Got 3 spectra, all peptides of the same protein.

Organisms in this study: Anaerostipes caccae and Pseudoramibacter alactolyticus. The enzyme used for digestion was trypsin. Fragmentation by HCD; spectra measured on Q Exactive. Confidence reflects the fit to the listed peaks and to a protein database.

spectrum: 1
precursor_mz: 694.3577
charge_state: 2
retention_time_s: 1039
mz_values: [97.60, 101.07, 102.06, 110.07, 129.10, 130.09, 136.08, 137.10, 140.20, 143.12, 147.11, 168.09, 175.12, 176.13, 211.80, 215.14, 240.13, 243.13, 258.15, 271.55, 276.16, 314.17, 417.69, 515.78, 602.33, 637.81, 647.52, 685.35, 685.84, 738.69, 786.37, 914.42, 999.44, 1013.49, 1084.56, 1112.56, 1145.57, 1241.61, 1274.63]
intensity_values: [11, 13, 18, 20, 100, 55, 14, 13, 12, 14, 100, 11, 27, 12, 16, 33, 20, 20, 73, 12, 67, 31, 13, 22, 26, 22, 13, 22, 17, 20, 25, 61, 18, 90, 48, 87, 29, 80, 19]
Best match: IEDEARAEVVEK (prob. 99%)
Marked peaks: y1 147.11 | y2 276.16 | y9^2+ 515.78 | y10 1145.57 | y11 1274.63 | y11^2+ 637.81 | b2 243.13 | b8 914.42 | b9 1013.49 | b10 1112.56 | b11 1241.61 | y1-18 129.10 | y1-17 130.09 | y2-18 258.15 | a2 215.14 | precursor-18^2+ 685.35 | precursor-17^2+ 685.84 | E immonium 102.06

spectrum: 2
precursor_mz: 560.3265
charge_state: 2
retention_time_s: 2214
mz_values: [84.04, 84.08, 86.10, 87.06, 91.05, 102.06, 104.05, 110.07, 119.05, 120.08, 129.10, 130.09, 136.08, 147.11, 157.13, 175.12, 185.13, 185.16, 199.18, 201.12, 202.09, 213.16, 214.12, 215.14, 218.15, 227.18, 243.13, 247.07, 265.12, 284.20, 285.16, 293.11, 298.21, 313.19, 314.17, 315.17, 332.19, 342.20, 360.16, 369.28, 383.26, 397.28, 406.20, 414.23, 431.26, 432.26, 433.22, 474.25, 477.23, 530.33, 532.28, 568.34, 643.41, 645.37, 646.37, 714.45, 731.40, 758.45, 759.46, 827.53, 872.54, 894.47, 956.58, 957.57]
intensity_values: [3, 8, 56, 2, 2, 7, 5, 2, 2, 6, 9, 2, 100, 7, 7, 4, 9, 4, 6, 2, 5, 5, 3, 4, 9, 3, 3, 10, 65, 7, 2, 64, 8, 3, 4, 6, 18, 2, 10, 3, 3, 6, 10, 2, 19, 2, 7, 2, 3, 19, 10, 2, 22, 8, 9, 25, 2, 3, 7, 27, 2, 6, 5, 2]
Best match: YELALVVNAK (prob. 99%)
Marked peaks: y1 147.11 | y2 218.15 | y3 332.19 | y4 431.26 | y5 530.33 | y6 643.41 | y7 714.45 | y8 827.53 | y9 956.58 | b2 293.11 | b3 406.20 | b4 477.23 | y1-18 129.10 | y1-17 130.09 | y2-17 201.12 | y3-17 315.17 | y4-17 414.23 | a2 265.12 | int(LA-28) 157.13 | int(LA) 185.13 | int(LV-28) 185.16 | int(LV) 213.16 | int(VN) 214.12 | int(EL-28) 215.14 | int(EL) 243.13 | int(ALV) 284.20 | int(VNA) 285.16 | int(LAL) 298.21 | int(VVN) 313.19 | int(ELA) 314.17 | int(ALVV) 383.26 | int(LALV) 397.28 | E-18 immonium 84.04 | K-17 immonium 84.08 | L/I immonium 86.10 | N immonium 87.06 | E immonium 102.06 | Y immonium 136.08
Probable second peptide in the scan: MDILIVGSGGR (2+, m/z 559.31): y1 175.12 | b2 247.07 | b3 360.16 | y5 433.22 | y6 532.28 | y7 645.37 | y8 758.45

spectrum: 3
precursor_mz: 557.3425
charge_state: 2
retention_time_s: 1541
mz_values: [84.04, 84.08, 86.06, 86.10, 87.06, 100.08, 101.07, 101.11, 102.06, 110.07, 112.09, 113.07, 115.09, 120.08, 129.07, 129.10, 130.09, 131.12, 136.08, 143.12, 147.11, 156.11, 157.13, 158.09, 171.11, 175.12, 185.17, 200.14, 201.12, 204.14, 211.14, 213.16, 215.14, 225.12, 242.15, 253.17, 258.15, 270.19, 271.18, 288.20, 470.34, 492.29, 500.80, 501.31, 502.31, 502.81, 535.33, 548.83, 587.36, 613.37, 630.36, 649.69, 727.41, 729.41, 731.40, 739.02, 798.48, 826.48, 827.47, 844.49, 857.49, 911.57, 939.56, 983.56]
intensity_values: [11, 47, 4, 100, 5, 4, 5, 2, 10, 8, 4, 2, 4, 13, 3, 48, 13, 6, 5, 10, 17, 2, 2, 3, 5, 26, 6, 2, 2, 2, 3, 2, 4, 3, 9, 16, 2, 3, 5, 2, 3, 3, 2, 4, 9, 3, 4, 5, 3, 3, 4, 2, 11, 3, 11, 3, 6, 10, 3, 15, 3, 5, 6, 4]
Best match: LRITENVLR (prob. 99%)
Marked peaks: y1 175.12 | y2 288.20 | y4 501.31 | y5 630.36 | y6 731.40 | y7 844.49 | y8^2+ 500.80 | b2 270.19 | b5 613.37 | b6 727.41 | b7 826.48 | b8 939.56 | y1-17 158.09 | y2-17 271.18 | y8-17 983.56 | b2-17 253.17 | a7 798.48 | a8 911.57 | precursor-17^2+ 548.83 | int(VL-28) 185.17 | int(VL) 213.16 | int(IT) 215.14 | E-18 immonium 84.04 | L/I immonium 86.10 | N immonium 87.06 | E immonium 102.06 | R-17 immonium 112.09

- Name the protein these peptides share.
  Small ribosomal subunit protein bS6 (rpsF, B0MFR1, Anaerostipes caccae).

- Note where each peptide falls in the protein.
  YELALVVNAK (22-31), IEDEARAEVVEK (32-43), LRITENVLR (97-105).

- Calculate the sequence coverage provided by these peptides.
  Covered residues: 31/113 (27%).